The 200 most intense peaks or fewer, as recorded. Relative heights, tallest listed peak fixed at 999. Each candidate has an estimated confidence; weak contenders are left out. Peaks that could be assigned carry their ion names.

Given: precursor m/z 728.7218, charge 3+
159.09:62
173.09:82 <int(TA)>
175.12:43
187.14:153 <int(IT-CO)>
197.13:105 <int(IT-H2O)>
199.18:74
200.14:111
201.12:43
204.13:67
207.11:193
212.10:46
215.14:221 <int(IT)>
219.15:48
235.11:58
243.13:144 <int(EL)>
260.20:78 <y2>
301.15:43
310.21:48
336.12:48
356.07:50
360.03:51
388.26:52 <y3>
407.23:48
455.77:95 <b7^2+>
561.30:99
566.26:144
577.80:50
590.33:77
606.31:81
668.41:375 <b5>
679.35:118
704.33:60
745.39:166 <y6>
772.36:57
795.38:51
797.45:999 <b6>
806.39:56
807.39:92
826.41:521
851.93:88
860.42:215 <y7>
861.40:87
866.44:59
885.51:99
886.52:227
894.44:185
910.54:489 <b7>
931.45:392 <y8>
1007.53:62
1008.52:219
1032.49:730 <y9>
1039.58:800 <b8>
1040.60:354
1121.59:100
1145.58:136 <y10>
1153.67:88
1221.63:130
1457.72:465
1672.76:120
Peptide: RIE(cam)LVELEITADNNEQIK (0.45); or (cam)-RIELVELEITADNNEQIK (0.20)
The site of the modification is ambiguous.

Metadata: In terms of species, the sample is from Flavobacterium johnsoniae. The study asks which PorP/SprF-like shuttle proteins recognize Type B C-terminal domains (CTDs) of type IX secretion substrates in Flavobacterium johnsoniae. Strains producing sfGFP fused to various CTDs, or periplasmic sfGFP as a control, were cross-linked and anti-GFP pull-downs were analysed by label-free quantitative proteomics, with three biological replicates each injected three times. Sample conditions: strain: CJ1827 (streptomycin-resistant derivative of ATCC 17061); material: cell lysate; medium: Casitone Yeast Extract (CYE); extract: anti-GFP co-immunoprecipitation after DSSO cross-linking. The protease used was trypsin. The mass spectrometer was Q Exactive Plus. Multiply charged fragments may be listed at their singly charged m/z, since the data were charge-deconvoluted.